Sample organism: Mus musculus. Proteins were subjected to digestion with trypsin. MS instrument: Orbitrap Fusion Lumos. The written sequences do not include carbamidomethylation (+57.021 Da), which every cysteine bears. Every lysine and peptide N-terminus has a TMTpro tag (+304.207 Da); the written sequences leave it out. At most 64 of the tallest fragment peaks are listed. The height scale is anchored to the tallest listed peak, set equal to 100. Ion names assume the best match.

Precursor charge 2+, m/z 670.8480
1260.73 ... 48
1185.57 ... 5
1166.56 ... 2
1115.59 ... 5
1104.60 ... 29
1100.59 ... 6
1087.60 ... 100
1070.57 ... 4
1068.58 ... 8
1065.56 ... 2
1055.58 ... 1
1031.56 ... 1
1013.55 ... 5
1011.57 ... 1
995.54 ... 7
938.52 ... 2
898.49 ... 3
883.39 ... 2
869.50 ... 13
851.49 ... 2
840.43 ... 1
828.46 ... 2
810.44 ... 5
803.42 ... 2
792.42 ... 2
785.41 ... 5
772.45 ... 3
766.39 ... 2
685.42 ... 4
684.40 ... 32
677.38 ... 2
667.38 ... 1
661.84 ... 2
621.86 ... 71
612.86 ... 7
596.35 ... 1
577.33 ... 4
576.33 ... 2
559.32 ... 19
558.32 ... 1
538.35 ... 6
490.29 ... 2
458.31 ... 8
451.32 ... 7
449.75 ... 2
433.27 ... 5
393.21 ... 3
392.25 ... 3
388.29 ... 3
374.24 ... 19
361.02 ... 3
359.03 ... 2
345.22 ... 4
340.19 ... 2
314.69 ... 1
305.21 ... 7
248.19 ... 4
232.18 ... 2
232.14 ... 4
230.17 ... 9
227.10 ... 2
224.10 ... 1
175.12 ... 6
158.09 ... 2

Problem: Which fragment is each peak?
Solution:
mz,ion
175.12,y1 +R
232.14,y2 +G
345.22,y3 +L
458.31,y4 +L
684.40,y6 +PE
433.27,b1 +Q
490.29,b2 +G
883.39,b5 +S[+79.9663]PE
158.09,y1-NH3
667.38,y6-NH3
810.44,y8-H3PO4
559.32,b3-H3PO4
785.41,b5-H3PO4
898.49,b6-H3PO4
1011.57,b7-H3PO4
621.86,prec-H3PO4²⁺
661.84,prec-H2O²⁺
340.19,internal PEL
305.21,intact tag

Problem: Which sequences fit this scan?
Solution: QGS[+79.9663]PELLGR
Assignment confidence: near certain, 99%
Also possible: none found